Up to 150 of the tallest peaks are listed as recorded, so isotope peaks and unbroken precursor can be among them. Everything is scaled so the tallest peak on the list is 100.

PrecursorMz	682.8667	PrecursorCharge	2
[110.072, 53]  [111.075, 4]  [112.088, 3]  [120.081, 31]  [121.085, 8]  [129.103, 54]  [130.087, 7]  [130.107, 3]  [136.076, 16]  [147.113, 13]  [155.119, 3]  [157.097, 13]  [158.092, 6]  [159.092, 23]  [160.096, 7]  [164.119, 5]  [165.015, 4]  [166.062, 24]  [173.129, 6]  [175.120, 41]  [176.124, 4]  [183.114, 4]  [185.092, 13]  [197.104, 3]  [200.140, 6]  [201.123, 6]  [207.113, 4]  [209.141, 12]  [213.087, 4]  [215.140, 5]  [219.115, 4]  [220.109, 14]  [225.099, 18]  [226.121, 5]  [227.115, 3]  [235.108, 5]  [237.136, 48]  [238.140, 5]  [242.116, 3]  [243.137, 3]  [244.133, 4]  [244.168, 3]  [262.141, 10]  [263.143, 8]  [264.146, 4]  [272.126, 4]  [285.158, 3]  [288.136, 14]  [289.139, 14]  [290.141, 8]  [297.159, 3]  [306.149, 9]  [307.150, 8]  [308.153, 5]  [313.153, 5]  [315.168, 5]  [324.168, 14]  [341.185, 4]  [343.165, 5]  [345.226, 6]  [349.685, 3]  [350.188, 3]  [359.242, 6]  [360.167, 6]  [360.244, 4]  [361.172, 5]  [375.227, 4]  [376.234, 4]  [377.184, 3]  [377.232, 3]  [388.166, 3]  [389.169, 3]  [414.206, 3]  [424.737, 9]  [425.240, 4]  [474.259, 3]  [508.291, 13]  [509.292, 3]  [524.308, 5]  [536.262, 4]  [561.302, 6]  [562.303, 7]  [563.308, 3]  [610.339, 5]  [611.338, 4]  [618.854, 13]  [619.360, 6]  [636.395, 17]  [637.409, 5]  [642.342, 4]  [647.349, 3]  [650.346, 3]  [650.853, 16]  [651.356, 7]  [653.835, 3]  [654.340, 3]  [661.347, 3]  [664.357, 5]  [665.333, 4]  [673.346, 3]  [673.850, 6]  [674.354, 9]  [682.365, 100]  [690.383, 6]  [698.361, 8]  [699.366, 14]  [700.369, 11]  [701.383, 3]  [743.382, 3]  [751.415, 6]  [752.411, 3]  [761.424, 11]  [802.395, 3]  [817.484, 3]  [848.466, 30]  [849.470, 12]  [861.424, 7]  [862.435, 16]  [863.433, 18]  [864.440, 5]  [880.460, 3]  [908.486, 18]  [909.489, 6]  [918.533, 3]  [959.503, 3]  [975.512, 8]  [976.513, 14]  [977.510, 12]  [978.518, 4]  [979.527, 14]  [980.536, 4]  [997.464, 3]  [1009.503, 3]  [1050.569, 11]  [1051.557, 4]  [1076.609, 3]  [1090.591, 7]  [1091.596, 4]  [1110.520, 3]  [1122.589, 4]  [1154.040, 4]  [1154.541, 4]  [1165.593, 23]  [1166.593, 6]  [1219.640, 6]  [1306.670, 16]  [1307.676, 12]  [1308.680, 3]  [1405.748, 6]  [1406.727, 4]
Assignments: 175.12 (y1) | 377.18 (y3) | 690.38 (y6) | 761.42 (y7) | 908.49 (y8) | 979.53 (y9) | 1050.57 (y10) | 1165.59 (y11) | 647.35 (y12(2+)) | 200.14 (b2) | 315.17 (b3) | 158.09 (y1-17) | 673.35 (y6-17) | 183.11 (b2-17) | 297.16 (b3-18) | 674.35 (prec-17(2+)) | 112.09 (R-17 immonium) | 120.08 (F immonium) | 121.09 (F immonium 13C) | 176.12 (y1 13C) | 909.49 (y8 13C) | 980.54 (y9 13C) | 1166.59 (y11 13C)
Peptide: AKDAAFATLVSDR
Posterior probability: 0.99
Not ruled out: none found
Chemical formula: C59H97N17O20; Calculated monoisotopic mass: 1363.7096 Da; Protein: Nuclear pore complex protein Nup85 (NUP85, Q9BW27); Species: Homo sapiens; Neutral mass: 1363.719 Da; Order taken from the database: T8-V10, S11-D12

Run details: The sample is from Homo sapiens. Sample conditions: material: integrin adhesion complexes from keratinocytes; time: 72 h culture; extract: DTBP-crosslinked integrin adhesion complex isolation, in-gel trypsin digestion. Protease: trypsin. What were the spectra measured on? Q Exactive HF.